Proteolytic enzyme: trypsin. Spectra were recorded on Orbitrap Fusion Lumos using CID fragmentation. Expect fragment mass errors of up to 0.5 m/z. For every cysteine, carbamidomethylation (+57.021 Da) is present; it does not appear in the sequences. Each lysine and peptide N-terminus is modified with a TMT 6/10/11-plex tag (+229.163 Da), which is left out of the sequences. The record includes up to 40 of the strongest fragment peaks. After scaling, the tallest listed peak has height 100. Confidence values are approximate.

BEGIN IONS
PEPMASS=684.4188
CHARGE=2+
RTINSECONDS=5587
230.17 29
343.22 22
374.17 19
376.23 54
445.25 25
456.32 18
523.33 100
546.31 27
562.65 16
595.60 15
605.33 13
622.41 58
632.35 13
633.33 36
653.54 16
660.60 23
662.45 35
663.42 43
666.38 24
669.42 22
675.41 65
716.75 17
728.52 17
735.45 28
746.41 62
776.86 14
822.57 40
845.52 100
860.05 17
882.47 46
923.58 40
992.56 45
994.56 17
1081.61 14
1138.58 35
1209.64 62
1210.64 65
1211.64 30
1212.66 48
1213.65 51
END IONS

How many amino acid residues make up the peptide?
A total of 9 residues.

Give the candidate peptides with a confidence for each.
{"GSATSLVFK": "99%"}

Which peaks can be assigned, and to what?
374.17 -> b2; 376.23 -> y1; 445.25 -> b3; 523.33 -> y2; 546.31 -> b4; 605.33 -> a5 or y3-NH3; 622.41 -> y3; 633.33 -> b5; 675.41 -> p-H2O²⁺; 728.52 -> b6-H2O; 735.45 -> y4; 746.41 -> b6; 822.57 -> y5; 845.52 -> b7; 923.58 -> y6; 992.56 -> b8; 994.56 -> y7; 1081.61 -> y8

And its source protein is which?
Poly(ADP-ribose) glycohydrolase (PARG, Q86W56), residues 67 to 75.

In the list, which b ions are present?
b2, b3, b4, b5, b6, b7 and b8.

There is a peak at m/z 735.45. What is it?
For m/z 735.45, the assignment is y4: the last 4 residues (LVFK), charge 1+.